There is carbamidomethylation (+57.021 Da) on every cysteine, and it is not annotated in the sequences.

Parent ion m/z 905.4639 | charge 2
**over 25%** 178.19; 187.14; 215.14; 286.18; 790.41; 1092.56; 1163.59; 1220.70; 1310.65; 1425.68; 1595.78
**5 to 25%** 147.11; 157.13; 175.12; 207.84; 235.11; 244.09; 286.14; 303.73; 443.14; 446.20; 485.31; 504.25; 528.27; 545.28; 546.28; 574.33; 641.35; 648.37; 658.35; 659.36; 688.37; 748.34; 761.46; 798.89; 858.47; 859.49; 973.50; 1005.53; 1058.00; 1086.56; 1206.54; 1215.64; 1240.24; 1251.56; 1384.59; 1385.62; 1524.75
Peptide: TIAVDFASEDIYD(-18.01)KIK
Est. probability: 0.65
Matched peaks: 147.11: y1, 187.14: a2, 215.14: b2, 286.14: int AVD, 286.18: b3, 485.31: y4, 648.37: y5, 761.46: y6, 858.47: y7-18, 1005.53: y8, 1092.56: y9, 1163.59: y10, 1310.65: y11, 1425.68: y12, 1524.75: y13, 1595.78: y14

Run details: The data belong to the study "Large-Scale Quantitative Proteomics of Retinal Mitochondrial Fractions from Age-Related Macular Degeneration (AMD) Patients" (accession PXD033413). Sample: Homo sapiens. Experimental condition: material: retinal pigment epithelium, organelle-enriched fraction; clinical group: no AMD (Minnesota Grading System stage 1). enzyme=trypsin. MS/MS acquired on Orbitrap Fusion Lumos.